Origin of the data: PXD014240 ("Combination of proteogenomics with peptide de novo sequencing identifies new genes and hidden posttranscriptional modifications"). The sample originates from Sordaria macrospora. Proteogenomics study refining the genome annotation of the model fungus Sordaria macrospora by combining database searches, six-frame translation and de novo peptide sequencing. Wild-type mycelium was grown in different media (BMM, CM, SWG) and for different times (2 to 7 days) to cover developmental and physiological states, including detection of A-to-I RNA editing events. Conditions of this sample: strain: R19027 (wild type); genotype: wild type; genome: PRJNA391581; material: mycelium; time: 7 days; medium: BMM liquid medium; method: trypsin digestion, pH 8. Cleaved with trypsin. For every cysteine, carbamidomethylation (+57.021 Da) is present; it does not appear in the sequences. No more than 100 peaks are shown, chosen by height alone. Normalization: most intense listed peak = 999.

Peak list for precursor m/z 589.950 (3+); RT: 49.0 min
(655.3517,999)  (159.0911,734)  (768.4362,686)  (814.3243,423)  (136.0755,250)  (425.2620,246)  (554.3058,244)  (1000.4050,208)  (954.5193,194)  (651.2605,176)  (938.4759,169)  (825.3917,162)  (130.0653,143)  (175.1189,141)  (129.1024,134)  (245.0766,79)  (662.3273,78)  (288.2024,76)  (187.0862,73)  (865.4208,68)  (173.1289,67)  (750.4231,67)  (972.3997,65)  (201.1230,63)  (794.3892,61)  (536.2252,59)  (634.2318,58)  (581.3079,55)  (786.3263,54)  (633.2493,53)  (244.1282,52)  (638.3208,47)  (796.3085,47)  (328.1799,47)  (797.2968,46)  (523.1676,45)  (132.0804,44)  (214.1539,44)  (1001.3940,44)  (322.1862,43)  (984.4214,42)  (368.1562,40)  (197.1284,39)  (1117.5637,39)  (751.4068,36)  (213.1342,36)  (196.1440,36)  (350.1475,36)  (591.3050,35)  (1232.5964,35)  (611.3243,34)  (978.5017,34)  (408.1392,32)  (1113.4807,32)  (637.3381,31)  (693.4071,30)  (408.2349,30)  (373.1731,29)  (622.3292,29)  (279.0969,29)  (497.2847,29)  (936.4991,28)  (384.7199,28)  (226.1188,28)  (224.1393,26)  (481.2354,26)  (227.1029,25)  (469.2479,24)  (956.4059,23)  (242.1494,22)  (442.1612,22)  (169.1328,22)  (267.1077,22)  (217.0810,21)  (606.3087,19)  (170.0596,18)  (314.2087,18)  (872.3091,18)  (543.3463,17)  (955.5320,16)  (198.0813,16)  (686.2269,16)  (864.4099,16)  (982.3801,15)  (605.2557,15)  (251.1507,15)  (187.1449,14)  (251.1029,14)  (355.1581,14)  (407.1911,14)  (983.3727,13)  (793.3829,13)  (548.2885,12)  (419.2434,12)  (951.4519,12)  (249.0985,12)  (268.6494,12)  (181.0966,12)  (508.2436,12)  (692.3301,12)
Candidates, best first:
- KDEYDYWLTEHLR - 99%
Mods: none
Molecular formula: C81H114N20O25
Theoretical neutral mass: 1766.8264 Da
Explained intensity: 74%
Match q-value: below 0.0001
Species: Sordaria macrospora
Annotation:
136.0755	immonium Y
159.0911	immonium W
175.1189	y1
187.0862	b3++
213.1342	y3++
217.0810	internal DE-CO
226.1188	b2-H2O
227.1029	b2-NH3
244.1282	b2
245.0766	internal DE
249.0985	internal EH-H2O
251.1029	internal YD-CO
251.1507	internal HL
267.1077	internal EH
268.6494	y4-H2O++
279.0969	internal YD
288.2024	y2
328.1799	y5++
350.1475	internal YW
355.1581	b3-H2O
368.1562	internal TEH
373.1731	b3
384.7199	y6++
408.1392	internal DEY
408.2349	y3-NH3
425.2620	y3
442.1612	internal YDY
469.2479	y7-NH3++
523.1676	internal DEYD
554.3058	y4
633.2493	b5-H2O
634.2318	b5-NH3
637.3381	y5-H2O
638.3208	y5-NH3
651.2605	b5
655.3517	y5
750.4231	y6-H2O
751.4068	y6-NH3
768.4362	y6
786.3263	a6
796.3085	b6-H2O
797.2968	b6-NH3
814.3243	b6
936.4991	y7-H2O
954.5193	y7
982.3801	b7-H2O
1000.4050	b7
1113.4807	b8
1117.5637	y8
1232.5964	y9